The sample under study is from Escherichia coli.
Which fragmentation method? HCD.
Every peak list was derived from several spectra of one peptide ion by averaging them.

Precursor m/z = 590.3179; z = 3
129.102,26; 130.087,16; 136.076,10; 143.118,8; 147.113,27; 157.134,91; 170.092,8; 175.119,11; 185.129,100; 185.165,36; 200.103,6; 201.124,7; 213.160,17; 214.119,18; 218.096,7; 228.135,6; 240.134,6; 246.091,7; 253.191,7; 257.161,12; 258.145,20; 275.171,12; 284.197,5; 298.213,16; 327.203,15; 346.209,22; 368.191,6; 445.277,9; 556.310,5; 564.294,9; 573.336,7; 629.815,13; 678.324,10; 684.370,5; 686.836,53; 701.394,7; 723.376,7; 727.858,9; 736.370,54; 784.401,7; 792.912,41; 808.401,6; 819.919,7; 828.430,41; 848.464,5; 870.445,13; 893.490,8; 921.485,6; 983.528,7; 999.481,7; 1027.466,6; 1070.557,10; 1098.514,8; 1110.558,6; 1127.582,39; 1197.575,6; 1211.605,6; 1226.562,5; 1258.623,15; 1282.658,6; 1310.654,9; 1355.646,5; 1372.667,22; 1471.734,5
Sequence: IAIVNMGSLFQQVAQK plus a sodium ion in place of a proton (+21.982 Da), site not determined - 99%
Protein's organism: Escherichia coli
Matched peaks: 157.13: a2, 185.13: b2, 185.17: int IV-CO, 200.10: int AQ, 201.12: int SL, 213.16: int IV, 214.12: int VN, 218.10: int NM-CO, 228.14: int QV, 240.13: int GSL-H2O, 246.09: int NM, 258.15: int GSL, 284.20: int AIV, 298.21: b3, 327.20: int IVN, 368.19: y3, 564.29: y10 2+, 629.82: y11 2+, 678.32: y12-NH3 2+, 686.84: y12 2+, 723.38: y6, 727.86: y13-NH3 2+, 736.37: y13 2+, 784.40: y14-NH3 2+, 792.91: y14 2+, 819.92: y15-NH3 2+, 828.43: y15 2+, 870.45: y7, 983.53: y8, 1070.56: y9, 1110.56: y10-NH3, 1127.58: y10, 1258.62: y11, 1355.65: y12-NH3, 1372.67: y12, 1471.73: y13